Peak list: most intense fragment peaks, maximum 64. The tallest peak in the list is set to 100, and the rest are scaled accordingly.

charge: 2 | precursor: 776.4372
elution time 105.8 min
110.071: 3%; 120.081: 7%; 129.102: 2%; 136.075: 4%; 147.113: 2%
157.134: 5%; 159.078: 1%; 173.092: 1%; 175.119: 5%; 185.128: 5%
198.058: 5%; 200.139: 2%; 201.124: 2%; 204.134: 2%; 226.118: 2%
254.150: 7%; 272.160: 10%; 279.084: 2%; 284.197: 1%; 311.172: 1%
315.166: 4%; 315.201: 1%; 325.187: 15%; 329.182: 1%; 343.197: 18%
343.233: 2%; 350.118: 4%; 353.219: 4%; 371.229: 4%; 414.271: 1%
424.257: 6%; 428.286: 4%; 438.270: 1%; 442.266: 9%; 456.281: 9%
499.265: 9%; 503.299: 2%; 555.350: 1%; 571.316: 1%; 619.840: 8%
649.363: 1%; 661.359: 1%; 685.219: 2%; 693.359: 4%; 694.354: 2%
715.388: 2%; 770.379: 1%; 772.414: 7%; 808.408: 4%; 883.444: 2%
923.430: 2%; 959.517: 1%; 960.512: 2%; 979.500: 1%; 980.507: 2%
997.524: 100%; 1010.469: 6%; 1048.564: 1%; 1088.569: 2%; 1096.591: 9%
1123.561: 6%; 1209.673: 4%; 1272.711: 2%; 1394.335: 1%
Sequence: AISALVPQGGPVLC(+71.04)R (0.70)
Neutral mass: 1550.860 Da
Fragment ions: 175.12 y1+ +R | 715.39 y6+ | 772.41 y7+ +G | 997.52 y9+ +PQ | 499.27 y9++ | 1096.59 y10+ +V | 1209.67 y11+ +L | 185.13 b2+ +AI | 272.16 b3+ +S | 343.20 b4+ +A | 456.28 b5+ +L | 555.35 b6+ +V | 883.44 y8-NH3+ | 254.15 b3-H2O+ | 325.19 b4-H2O+ | 438.27 b5-H2O+ | 157.13 a2+ | 315.20 a4+ | 428.29 a5+ | 159.08 int(SA) | 201.12 int(IS) | 226.12 int(PQ) | 284.20 int(ALV) | 311.17 int(GGPV) | 371.23 int(SALV)

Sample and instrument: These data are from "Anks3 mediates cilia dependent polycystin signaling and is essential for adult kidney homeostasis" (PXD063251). The material is from Mus musculus. Sample details: strain: Pkd1 flox/flox; Pax8rtTA; TetOCre; material: primary kidney cell culture; extract: anti-Anks3 immunoprecipitate, 75 kDa gel band. The digesting enzyme was trypsin. Measured on Q Exactive Plus.